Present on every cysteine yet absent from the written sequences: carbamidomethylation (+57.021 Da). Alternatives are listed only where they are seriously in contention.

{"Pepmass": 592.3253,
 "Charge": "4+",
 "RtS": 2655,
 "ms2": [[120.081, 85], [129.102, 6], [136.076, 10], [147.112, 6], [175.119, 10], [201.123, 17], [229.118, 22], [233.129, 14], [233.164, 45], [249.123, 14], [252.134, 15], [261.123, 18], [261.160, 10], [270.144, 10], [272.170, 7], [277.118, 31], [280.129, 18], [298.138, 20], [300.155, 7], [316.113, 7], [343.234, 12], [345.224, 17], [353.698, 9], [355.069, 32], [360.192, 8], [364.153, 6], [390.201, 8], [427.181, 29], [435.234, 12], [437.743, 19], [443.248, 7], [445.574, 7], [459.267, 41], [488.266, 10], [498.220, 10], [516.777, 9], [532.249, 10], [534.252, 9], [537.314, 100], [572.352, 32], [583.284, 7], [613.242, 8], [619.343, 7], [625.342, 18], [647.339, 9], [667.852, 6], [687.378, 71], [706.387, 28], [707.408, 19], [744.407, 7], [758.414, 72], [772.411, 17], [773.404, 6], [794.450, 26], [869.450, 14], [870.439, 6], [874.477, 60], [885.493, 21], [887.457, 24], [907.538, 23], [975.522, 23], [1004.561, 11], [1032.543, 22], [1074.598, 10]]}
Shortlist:
#1 FLGSRPVQFPYVTPAPHEPVK: probable, 90%
Mods: none
Formula: C113H168N28O28
Monoisotopic mass: 2365.2583 Da
Matched intensity: 39%
Bonds covered: 9 of 20
From protein: E3 ubiquitin-protein ligase MGRN1 (MGRN1, O60291)
Organism: Homo sapiens
Matched peaks:
- 120.081: imm F
- 687.378: b12-18^2
- 874.477: y8
- 233.164: a2
- 706.387: y6
- 975.522: y9
- 885.493: b8
- 437.743: y8^2
- 252.134: TPA-18 internal
- 343.234: y3
- 270.144: TPA internal
- 488.266: y9^2
- 532.249: PAPHE internal
- 1074.598: y10
- 136.076: imm Y
- 261.160: b2
- 516.777: b9^2
- 353.698: y6^2
- 360.192: PYV internal
- 445.574: y12^3
- 443.248: b8^2
- 129.102: y1-18
- 147.112: y1
- 667.852: y12^2

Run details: Organism(s): Homo sapiens. MS/MS fragmentation: HCD.